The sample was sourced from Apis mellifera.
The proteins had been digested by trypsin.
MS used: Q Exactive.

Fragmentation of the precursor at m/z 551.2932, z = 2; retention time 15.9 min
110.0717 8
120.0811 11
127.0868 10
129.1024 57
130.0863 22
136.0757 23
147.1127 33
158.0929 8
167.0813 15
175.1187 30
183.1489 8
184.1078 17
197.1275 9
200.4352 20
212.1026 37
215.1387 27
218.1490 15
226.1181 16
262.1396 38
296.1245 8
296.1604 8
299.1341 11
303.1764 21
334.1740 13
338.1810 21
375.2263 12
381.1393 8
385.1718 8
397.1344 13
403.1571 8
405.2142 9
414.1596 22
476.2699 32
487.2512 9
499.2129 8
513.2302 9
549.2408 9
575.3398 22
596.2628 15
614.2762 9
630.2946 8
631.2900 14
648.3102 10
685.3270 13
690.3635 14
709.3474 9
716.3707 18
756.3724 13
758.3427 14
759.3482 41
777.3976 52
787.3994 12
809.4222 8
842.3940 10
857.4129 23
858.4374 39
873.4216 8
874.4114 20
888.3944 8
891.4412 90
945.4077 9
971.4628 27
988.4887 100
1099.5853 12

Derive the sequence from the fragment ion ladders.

Taking the precursor at m/z 551.2932 with its charge of 2+, we get a neutral mass of 1100.572 Da.

The y ions, taken from the C-terminus, build up from water plus a proton (19.018):
y1 147.1127: +128.0949 = K
y2 262.1396: +115.0269 = D
y3 375.2263: +113.0867 = L/I
y4 476.2699: +101.0436 = T
y5 575.3398: +99.0699 = V
y6 690.3635: +115.0237 = D
y7 777.3976: +87.0341 = S
y8 891.4412: +114.0436 = N
y9 988.4887: +97.0475 = P
Last y ion to MH+: 113.09 = L/I

This spectrum was matched to IPNSDVTIDK, which has a computed mass of 1100.571 Da. Note that the steps do not separate L from I.

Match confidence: 0.99
Ions assigned: 147.1127 is y(1), 262.1396 is y(2), 375.2263 is y(3), 476.2699 is y(4), 575.3398 is y(5), 690.3635 is y(6), 777.3976 is y(7), 891.4412 is y(8), 988.4887 is y(9), 129.1024 is y(1)-H2O, 130.0863 is y(1)-NH3, 874.4114 is y(8)-NH3, 971.4628 is y(9)-NH3, 709.3474 is b(7)-H2O, 183.1489 is a(2), 299.1341 is internal PNS, 414.1596 is internal PNSD, 513.2302 is internal PNSDV, 614.2762 is internal PNSDVT